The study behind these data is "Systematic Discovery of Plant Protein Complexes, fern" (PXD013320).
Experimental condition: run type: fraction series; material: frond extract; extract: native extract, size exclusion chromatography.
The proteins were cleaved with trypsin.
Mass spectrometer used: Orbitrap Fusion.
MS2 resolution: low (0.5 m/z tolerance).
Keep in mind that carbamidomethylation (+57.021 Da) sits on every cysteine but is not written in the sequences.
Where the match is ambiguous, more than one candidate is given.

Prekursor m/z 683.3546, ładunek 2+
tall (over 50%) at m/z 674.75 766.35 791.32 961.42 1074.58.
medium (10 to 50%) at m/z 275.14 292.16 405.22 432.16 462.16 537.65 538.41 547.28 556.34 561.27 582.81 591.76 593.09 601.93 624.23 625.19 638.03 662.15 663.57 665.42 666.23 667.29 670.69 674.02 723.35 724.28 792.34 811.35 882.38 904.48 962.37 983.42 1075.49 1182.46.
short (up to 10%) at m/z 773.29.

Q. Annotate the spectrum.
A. y3 +ERK (432.16), y4 +E (561.27), y6 +TE (791.32), y7 +I (904.48), y8 +G (961.42), y9 +L (1074.58), y10^2 +Q (601.93), b2 +YQ (292.16), b3 +L (405.22), b4 +G (462.16), y6-18 (773.29), b2-17 (275.14), a5 (547.28), prec-18^2 (674.75), y6 iso1 (792.34), y8 iso1 (962.37), y9 iso1 (1075.49)

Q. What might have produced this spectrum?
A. YQLGITEEERK [99%]

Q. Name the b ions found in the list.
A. b2, b3 and b4.

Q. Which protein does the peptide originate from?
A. Peptidase M16C associated domain-containing protein (KP509_22G008200, A0A8T2S2I4), residues 1013 to 1023 (shared; other genes: 5).